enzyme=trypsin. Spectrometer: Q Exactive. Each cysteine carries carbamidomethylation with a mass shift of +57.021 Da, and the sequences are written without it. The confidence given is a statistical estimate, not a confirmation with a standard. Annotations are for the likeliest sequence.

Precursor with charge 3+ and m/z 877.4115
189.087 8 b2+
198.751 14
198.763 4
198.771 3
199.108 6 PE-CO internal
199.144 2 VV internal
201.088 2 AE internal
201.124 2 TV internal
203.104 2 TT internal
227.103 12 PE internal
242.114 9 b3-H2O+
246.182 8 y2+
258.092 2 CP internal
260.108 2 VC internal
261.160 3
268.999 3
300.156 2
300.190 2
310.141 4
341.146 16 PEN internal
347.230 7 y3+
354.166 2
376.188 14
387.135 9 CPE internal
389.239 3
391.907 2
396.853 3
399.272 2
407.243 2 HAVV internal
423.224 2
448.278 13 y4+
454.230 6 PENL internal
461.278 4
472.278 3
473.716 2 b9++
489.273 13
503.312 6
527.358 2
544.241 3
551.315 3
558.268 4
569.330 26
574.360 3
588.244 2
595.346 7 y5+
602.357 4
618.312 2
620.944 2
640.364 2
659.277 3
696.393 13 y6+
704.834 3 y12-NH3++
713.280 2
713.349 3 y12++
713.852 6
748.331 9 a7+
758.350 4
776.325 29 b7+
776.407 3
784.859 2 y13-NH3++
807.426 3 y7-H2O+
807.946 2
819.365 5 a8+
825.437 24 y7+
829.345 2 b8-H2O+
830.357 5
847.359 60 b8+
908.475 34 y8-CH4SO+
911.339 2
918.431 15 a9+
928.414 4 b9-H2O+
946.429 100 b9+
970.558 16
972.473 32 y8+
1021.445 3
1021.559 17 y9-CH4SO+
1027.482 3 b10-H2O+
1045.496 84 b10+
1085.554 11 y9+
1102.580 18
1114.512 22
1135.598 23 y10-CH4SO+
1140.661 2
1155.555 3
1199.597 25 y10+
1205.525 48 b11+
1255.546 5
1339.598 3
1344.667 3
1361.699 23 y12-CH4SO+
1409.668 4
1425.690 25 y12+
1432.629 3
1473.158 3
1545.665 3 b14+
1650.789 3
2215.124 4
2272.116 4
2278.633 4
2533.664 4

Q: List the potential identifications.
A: STAESYHAVVCPENLM(ox)ETFTTVK
P(correct): 99%
Also possible: -

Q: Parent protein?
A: PTS sugar transporter subunit IIB (FUT82_11200, A0A0B7GUK2, Treponema phagedenis), residues 45 to 67.

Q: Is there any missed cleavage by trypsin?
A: Missed cleavages: none.